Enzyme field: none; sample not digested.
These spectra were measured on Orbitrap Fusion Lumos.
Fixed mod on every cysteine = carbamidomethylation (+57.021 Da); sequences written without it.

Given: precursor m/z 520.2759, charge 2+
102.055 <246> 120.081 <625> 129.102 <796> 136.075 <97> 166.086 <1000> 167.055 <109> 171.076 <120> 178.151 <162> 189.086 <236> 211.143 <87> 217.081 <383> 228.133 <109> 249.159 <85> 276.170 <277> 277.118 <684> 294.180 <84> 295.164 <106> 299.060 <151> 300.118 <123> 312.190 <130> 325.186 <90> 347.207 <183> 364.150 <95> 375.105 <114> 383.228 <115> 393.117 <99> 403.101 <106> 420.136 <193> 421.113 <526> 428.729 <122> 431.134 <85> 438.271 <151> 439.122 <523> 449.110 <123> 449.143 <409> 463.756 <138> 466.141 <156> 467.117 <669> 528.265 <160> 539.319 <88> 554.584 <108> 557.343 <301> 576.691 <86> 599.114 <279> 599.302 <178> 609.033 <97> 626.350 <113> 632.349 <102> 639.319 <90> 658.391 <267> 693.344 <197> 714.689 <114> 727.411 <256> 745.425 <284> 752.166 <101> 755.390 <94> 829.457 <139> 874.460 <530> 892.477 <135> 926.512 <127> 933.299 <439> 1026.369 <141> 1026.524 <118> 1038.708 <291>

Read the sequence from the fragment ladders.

The precursor at m/z 520.2759 with charge 2+ has a neutral mass of 1038.537 Da.

y series from the C-terminal end, starting value H2O + H+ (19.018):
y1 166.086: +147.068 = F
y? 693.344: +527.258 = a stretch of undetermined residues
y? 892.477: +199.133 = maybe A + K; order not shown
What remains between the final y ion and the whole peptide (MH+)? 147.07 = F

Beginning at a proton (1.007), read the b ions from the N-terminus:
b2 276.170: +275.163 = maybe F + K; order not shown
b3 347.207: +71.037 = A
b5 557.343: +210.136 = maybe L/I + P; order not shown
b6 658.391: +101.048 = T
b7 745.425: +87.034 = S
b8 874.460: +129.035 = E
How far from the last b ion to MH+ minus water? 147.07 = F

Given the precursor mass, the b ion at 276.170 and the y ion at 892.477 break bonds that are 128.10 apart: K

What the steps support is FKA[210.136 Da]TSEF; they leave the rest open.

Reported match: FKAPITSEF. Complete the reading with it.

210.136 Da is PI, whose residues add up to 210.137.
Its calculated mass is 1038.539 Da, and the precursor gives 1038.537.

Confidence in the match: confident
Labelled peaks: {"102.055": "imm. E", "120.081": "imm. F", "166.086": "y1", "276.170": "b2", "277.118": "y2-H2O", "294.180": "PIT-H2O internal", "312.190": "PIT internal", "347.207": "b3", "364.150": "y3-H2O", "383.228": "APIT internal", "428.729": "b8-H2O++", "528.265": "PITSE internal", "557.343": "b5", "658.391": "b6", "693.344": "y6", "727.411": "b7-H2O", "745.425": "b7", "874.460": "b8", "892.477": "y8"}